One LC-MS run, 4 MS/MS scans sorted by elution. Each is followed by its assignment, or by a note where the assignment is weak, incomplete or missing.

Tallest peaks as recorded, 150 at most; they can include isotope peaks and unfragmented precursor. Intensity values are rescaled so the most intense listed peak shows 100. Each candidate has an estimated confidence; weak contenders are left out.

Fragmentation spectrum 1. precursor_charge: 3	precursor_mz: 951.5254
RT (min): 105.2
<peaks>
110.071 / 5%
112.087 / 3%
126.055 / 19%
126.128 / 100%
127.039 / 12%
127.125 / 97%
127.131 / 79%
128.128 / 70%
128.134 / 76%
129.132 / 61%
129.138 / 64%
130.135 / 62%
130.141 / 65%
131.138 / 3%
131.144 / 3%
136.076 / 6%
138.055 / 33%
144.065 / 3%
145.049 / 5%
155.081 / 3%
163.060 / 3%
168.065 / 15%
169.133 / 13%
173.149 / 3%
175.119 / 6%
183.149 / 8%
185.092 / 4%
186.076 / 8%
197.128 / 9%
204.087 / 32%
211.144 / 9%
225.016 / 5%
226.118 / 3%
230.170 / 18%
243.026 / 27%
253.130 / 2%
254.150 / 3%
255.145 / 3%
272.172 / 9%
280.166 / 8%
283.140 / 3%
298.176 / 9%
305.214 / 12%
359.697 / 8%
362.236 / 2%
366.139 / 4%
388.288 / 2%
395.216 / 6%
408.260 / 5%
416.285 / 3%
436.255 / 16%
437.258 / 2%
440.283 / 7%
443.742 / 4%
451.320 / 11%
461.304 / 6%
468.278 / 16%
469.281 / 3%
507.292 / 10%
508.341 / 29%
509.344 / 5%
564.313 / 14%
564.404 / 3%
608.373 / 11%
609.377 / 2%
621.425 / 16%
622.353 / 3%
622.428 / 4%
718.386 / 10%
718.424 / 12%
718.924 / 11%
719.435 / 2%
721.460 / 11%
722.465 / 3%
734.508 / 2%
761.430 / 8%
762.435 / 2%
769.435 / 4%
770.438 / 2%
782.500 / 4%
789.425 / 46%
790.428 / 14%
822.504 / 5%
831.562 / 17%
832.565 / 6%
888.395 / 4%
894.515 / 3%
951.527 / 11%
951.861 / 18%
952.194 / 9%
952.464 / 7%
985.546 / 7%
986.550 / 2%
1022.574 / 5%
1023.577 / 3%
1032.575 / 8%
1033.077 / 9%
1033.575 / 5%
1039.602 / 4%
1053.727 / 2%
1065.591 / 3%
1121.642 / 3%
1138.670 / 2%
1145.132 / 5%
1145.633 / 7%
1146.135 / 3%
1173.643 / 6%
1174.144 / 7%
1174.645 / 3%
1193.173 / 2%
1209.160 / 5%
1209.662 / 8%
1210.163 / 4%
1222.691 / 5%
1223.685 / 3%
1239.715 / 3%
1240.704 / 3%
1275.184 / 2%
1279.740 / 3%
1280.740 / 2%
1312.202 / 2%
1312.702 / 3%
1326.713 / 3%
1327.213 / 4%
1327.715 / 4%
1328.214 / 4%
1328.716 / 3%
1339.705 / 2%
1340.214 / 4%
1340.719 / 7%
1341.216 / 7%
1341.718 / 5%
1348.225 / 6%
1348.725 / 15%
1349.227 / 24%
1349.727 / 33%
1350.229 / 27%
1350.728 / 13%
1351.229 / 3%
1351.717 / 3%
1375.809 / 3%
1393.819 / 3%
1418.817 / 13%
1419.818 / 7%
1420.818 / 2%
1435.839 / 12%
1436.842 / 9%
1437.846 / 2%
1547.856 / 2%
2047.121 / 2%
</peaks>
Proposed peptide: [+304.2071]-MAGPGAPVTTTEPVTVQEILQRPR
How sure: 99%
Runners-up: none close
Mods: a TMTpro tag on the N-terminus; Bonds covered: 13 of 23; Source protein: Myosin-binding protein C, cardiac-type (MYBPC3, Q14896); Observed mass: 2851.554 Da
Explained peaks: 175.119 y1+, 272.172 y2+, 782.500 y6+, 1039.602 y8+, 1138.670 y9+, 1239.715 y10+, 1435.839 y12+, 718.424 y12++, 1032.575 y18++, 1145.132 y21++, 1173.643 y22++, 1209.160 y23++, 436.255 b1+, 507.292 b2+, 564.313 b3+, 718.386 b5+, 789.425 b6+, 985.546 b8+, 255.145 y2-NH3+, 894.515 y7-NH3+, 1022.574 y8-NH3+, 1121.642 y9-NH3+, 1222.691 y10-NH3+, 1418.817 y12-NH3+, 1547.856 y13-NH3+, 2047.121 y18-NH3+, 408.260 a1+, 761.430 a6+, 951.527 precursor+++, 226.118 internal AGP, 280.166 internal PVT-H2O, 283.140 internal AGPG, 298.176 internal PVT, 112.087 immonium R-NH3, 305.214 tag ion, 126.128 reporter ion, 127.125 reporter ion, 127.131 reporter ion, 128.128 reporter ion, 128.134 reporter ion, 129.132 reporter ion, 129.138 reporter ion, 130.135 reporter ion, 130.141 reporter ion, 131.138 reporter ion, 131.144 reporter ion, 437.258 b1+ 13C, 718.924 y12++ 13C, 762.435 a6+ 13C, 790.428 b6+ 13C, 951.861 precursor+++ 13C, 952.194 precursor+++ 13C2, 986.550 b8+ 13C, 1023.577 y8-NH3+ 13C, 1033.077 y18++ 13C, 1033.575 y18++ 13C2, 1145.633 y21++ 13C, 1146.135 y21++ 13C2, 1174.144 y22++ 13C, 1174.645 y22++ 13C2, 1209.662 y23++ 13C, 1210.163 y23++ 13C2, 1223.685 y10-NH3+ 13C, 1419.818 y12-NH3+ 13C, 1420.818 y12-NH3+ 13C2, 1436.842 y12+ 13C, 1437.846 y12+ 13C2

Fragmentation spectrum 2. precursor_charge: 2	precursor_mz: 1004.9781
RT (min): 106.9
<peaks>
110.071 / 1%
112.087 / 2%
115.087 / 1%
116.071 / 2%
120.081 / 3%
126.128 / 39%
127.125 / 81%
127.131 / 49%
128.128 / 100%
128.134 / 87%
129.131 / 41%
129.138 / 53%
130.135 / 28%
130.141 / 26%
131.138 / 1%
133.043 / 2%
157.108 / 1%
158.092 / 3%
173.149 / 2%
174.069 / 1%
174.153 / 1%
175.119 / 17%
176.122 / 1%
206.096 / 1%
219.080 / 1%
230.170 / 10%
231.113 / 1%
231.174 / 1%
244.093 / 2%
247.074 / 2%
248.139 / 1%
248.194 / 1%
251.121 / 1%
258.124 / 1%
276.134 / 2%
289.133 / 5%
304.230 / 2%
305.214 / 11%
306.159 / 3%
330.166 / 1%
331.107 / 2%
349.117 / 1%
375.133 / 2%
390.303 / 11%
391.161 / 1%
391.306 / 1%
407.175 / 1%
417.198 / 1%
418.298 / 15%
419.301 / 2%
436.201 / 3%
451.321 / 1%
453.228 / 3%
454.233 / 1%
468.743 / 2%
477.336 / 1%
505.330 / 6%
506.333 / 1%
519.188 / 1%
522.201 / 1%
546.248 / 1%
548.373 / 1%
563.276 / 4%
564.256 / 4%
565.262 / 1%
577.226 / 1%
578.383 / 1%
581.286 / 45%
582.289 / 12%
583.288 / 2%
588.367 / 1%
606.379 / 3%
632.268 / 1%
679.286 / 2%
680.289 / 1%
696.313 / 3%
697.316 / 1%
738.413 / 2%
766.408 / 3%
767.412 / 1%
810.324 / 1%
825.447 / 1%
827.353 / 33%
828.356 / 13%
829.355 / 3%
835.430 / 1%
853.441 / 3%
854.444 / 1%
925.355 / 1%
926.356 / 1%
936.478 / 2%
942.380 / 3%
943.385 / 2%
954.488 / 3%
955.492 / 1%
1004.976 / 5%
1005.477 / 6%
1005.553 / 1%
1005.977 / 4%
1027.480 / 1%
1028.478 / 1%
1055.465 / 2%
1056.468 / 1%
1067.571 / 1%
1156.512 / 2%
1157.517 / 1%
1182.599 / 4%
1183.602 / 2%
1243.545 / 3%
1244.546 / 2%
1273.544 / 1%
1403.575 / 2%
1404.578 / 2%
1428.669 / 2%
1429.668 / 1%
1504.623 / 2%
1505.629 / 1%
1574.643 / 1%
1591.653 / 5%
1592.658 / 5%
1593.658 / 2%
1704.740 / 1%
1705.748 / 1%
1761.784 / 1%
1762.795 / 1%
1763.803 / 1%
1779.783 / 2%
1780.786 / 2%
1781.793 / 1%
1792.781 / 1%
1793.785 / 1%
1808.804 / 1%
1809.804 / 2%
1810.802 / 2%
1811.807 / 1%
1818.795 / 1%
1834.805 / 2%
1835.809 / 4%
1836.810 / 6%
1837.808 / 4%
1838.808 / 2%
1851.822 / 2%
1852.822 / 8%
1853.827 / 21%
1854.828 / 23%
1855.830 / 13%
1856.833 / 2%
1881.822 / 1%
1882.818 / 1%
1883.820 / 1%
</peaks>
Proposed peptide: [+304.2071]-LSTC[+57.0215]STLDMDQFMR
How sure: 99%
Runners-up: none close
Mods: a TMTpro tag on the N-terminus and carbamidomethylation on C4; Bonds covered: 13 of 13; Source protein: Transforming growth factor beta-2 proprotein (TGFB2, P61812); Observed mass: 2007.942 Da
Explained peaks: 175.119 y1+, 306.159 y2+, 453.228 y3+, 581.286 y4+, 696.313 y5+, 827.353 y6+, 942.380 y7+, 1055.465 y8+, 1156.512 y9+, 1243.545 y10+, 1403.575 y11+, 1504.623 y12+, 1591.653 y13+, 418.298 b1+, 505.330 b2+, 606.379 b3+, 766.408 b4+, 853.441 b5+, 954.488 b6+, 1067.571 b7+, 1182.599 b8+, 1428.669 b10+, 157.108 y1-H2O+, 158.092 y1-NH3+, 289.133 y2-NH3+, 436.201 y3-NH3+, 563.276 y4-H2O+, 564.256 y4-NH3+, 679.286 y5-NH3+, 810.324 y6-NH3+, 925.355 y7-NH3+, 588.367 b3-H2O+, 835.430 b5-H2O+, 936.478 b6-H2O+, 390.303 a1+, 477.336 a2+, 578.383 a3+, 738.413 a4+, 825.447 a5+, 1004.976 precursor++, 219.080 internal DM-CO, 244.093 internal DQ, 247.074 internal DM, 248.139 internal QF-CO, 276.134 internal QF, 330.166 internal TLD, 331.107 internal STC[+57.0215]-H2O, 349.117 internal STC[+57.0215], 375.133 internal MDQ, 391.161 internal DQF, 407.175 internal QFM, 417.198 internal STLD, 522.201 internal MDQF, 112.087 immonium R-NH3, 120.081 immonium F, 133.043 immonium C(cam), 305.214 tag ion, 126.128 reporter ion, 127.125 reporter ion, 127.131 reporter ion, 128.128 reporter ion, 128.134 reporter ion, 129.131 reporter ion, 129.138 reporter ion, 130.135 reporter ion, 130.141 reporter ion, 131.138 reporter ion, 176.122 y1+ 13C, 391.306 a1+ 13C, 419.301 b1+ 13C, 454.233 y3+ 13C, 506.333 b2+ 13C, 565.262 y4-NH3+ 13C, 582.289 y4+ 13C, 583.288 y4+ 13C2, 680.289 y5-NH3+ 13C, 697.316 y5+ 13C, 767.412 b4+ 13C, 828.356 y6+ 13C, 829.355 y6+ 13C2, 854.444 b5+ 13C, 926.356 y7-NH3+ 13C, 943.385 y7+ 13C, 955.492 b6+ 13C, 1005.477 precursor++ 13C, 1005.977 precursor++ 13C2, 1056.468 y8+ 13C, 1157.517 y9+ 13C, 1183.602 b8+ 13C, 1244.546 y10+ 13C, 1404.578 y11+ 13C, 1429.668 b10+ 13C, 1505.629 y12+ 13C, 1592.658 y13+ 13C, 1593.658 y13+ 13C2

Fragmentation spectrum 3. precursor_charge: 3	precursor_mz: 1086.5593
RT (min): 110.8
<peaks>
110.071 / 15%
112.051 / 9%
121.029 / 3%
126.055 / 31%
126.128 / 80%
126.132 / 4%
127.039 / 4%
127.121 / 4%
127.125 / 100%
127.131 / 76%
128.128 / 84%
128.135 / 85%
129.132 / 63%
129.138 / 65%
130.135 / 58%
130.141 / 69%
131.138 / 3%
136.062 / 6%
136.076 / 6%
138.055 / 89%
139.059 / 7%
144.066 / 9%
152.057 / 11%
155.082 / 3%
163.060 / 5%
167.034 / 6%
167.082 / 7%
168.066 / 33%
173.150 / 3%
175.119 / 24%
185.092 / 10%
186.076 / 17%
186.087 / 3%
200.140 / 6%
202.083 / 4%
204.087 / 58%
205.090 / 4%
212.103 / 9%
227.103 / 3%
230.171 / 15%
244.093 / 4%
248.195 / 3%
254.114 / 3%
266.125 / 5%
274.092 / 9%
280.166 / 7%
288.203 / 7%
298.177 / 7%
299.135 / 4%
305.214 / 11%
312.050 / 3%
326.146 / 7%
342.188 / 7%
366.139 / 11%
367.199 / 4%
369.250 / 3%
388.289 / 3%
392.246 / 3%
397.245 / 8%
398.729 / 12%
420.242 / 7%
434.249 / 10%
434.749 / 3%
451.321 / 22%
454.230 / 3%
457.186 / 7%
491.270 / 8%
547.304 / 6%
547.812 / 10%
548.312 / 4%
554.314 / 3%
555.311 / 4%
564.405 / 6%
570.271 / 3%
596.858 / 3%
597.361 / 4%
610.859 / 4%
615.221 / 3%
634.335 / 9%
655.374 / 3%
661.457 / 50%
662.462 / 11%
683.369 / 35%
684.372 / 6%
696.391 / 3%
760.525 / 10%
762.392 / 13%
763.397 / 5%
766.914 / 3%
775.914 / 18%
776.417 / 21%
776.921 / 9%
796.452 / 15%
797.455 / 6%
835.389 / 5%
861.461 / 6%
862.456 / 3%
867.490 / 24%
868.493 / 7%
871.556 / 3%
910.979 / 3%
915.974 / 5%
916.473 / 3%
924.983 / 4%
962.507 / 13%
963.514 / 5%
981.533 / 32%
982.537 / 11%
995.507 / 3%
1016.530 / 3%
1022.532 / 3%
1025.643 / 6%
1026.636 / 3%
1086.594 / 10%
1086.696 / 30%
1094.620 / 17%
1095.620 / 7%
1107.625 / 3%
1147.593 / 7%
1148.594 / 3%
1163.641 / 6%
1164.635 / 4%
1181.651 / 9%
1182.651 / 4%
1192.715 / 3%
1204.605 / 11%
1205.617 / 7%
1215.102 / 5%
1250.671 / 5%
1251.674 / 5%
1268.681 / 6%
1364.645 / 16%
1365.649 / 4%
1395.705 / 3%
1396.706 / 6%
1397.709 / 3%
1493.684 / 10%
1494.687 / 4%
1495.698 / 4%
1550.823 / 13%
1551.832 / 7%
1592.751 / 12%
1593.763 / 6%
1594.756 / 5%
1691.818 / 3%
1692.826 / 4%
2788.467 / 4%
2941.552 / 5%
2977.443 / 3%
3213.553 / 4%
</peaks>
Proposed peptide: [+304.2071]-SYQLANISSPSLVVEC[+57.0215]GGQTVQSC[+57.0215]VIR picked at isotope +1
How sure: 99%
Runners-up: none close
Mods: a TMTpro tag on the N-terminus, carbamidomethylation on C16 and carbamidomethylation on C24; Bonds covered: 22 of 26; Source protein: Dysferlin (DYSF, O75923); Observed mass: 3256.656 Da (M+1 peak)
Explained peaks: 175.119 y1+, 288.203 y2+, 547.304 y4+, 634.335 y5+, 762.392 y6+, 861.461 y7+, 962.507 y8+, 1147.593 y10+, 1204.605 y11+, 1364.645 y12+, 1493.684 y13+, 1592.751 y14+, 1691.818 y15+, 392.246 b1+, 555.311 b2+, 683.369 b3+, 796.452 b4+, 867.490 b5+, 981.533 b6+, 1094.620 b7+, 1181.651 b8+, 1268.681 b9+, 1163.641 b8-H2O+, 1250.671 b9-H2O+, 655.374 a3+, 280.166 internal PSL-H2O, 298.177 internal PSL, 397.245 internal PSLV, 136.076 immonium Y, 305.214 tag ion, 126.128 reporter ion, 126.132 reporter ion, 127.121 reporter ion, 127.125 reporter ion, 127.131 reporter ion, 128.128 reporter ion, 128.135 reporter ion, 129.132 reporter ion, 129.138 reporter ion, 130.135 reporter ion, 130.141 reporter ion, 131.138 reporter ion, 548.312 y4+ 13C, 684.372 b3+ 13C, 763.397 y6+ 13C, 797.455 b4+ 13C, 868.493 b5+ 13C, 963.514 y8+ 13C, 982.537 b6+ 13C, 1095.620 b7+ 13C, 1148.594 y10+ 13C, 1164.635 b8-H2O+ 13C, 1182.651 b8+ 13C, 1205.617 y11+ 13C, 1251.674 b9-H2O+ 13C, 1365.649 y12+ 13C, 1494.687 y13+ 13C, 1495.698 y13+ 13C2, 1593.763 y14+ 13C, 1594.756 y14+ 13C2, 1692.826 y15+ 13C

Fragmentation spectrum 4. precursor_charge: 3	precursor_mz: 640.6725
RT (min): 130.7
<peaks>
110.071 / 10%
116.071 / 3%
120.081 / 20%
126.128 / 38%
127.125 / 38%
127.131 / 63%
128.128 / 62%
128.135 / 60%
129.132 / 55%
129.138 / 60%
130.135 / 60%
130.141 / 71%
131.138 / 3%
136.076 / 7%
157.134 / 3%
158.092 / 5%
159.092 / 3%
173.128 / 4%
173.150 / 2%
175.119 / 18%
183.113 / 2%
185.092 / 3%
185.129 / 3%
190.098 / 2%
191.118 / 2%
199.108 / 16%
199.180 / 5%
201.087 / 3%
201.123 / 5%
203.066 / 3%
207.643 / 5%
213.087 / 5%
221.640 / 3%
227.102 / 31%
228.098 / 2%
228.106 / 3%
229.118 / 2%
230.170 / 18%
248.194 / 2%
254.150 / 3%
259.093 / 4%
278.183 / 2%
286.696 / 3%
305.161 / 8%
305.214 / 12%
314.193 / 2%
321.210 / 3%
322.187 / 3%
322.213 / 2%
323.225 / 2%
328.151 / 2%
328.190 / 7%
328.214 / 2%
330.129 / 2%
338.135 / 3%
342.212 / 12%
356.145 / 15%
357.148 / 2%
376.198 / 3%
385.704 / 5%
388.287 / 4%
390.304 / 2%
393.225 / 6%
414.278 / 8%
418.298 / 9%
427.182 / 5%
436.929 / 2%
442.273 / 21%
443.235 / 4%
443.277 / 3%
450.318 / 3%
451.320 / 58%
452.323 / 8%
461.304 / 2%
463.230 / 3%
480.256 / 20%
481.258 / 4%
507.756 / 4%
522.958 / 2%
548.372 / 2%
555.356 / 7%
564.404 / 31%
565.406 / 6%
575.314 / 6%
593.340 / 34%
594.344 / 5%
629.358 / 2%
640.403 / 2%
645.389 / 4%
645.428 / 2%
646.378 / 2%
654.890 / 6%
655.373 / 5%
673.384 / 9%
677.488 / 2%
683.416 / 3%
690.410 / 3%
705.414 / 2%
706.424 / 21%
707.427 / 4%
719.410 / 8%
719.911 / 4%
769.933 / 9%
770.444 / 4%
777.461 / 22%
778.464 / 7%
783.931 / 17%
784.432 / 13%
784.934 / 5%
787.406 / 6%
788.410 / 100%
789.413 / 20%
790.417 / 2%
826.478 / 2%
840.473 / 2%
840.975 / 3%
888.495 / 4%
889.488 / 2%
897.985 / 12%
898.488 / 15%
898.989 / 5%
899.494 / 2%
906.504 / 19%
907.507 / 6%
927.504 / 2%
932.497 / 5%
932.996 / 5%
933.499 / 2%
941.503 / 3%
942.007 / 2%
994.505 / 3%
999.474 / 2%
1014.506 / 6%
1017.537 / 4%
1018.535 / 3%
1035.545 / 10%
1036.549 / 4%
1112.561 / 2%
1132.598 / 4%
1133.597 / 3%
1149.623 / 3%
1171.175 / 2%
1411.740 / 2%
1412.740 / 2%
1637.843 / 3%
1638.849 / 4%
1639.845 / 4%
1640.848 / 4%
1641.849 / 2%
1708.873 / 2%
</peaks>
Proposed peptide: [+304.2071]-LN[-17.0265]GTDPEEAILSAFR
How sure: 70%
Runners-up: something unlisted, 30%
Observed mass: 1918.996 Da
Explained peaks: 175.119 y1+, 322.187 y2+, 393.225 y3+, 480.256 y4+, 593.340 y5+, 706.424 y6+, 777.461 y7+, 906.504 y8+, 1035.545 y9+, 1132.598 y10+, 418.298 b1+, 673.384 b4+, 788.410 b5+, 1014.506 b7+, 158.092 y1-NH3+, 305.161 y2-NH3+, 376.198 y3-NH3+, 463.230 y4-NH3+, 888.495 y8-H2O+, 1017.537 y9-H2O+, 655.373 b4-H2O+, 390.304 a1+, 645.389 a4+, 157.134 internal AI-CO, 173.128 internal LS-CO, 183.113 internal LS-H2O, 185.092 internal DP-CO, 185.129 internal AI, 199.108 internal PE-CO, 201.087 internal EA, 201.123 internal LS, 213.087 internal DP, 227.102 internal PE, 259.093 internal EE, 330.129 internal EEA, 338.135 internal PEE-H2O, 356.145 internal PEE, 427.182 internal PEEA, 120.081 immonium F, 305.214 tag ion, 126.128 reporter ion, 127.125 reporter ion, 127.131 reporter ion, 128.128 reporter ion, 128.135 reporter ion, 129.132 reporter ion, 129.138 reporter ion, 130.135 reporter ion, 130.141 reporter ion, 131.138 reporter ion, 228.106 internal PE 13C, 357.148 internal PEE 13C, 481.258 y4+ 13C, 594.344 y5+ 13C, 707.427 y6+ 13C, 778.464 y7+ 13C, 789.413 b5+ 13C, 790.417 b5+ 13C2, 907.507 y8+ 13C, 1018.535 y9-H2O+ 13C, 1036.549 y9+ 13C, 1133.597 y10+ 13C

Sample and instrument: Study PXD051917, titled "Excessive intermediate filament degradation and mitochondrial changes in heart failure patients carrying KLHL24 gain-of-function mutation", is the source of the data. The sample under study is from Homo sapiens. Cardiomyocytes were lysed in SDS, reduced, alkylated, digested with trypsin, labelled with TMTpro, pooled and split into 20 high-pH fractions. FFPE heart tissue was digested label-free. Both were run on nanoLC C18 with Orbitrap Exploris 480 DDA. The digestion used trypsin. Acquisition details: instrument Orbitrap Exploris 480, fragmentation HCD.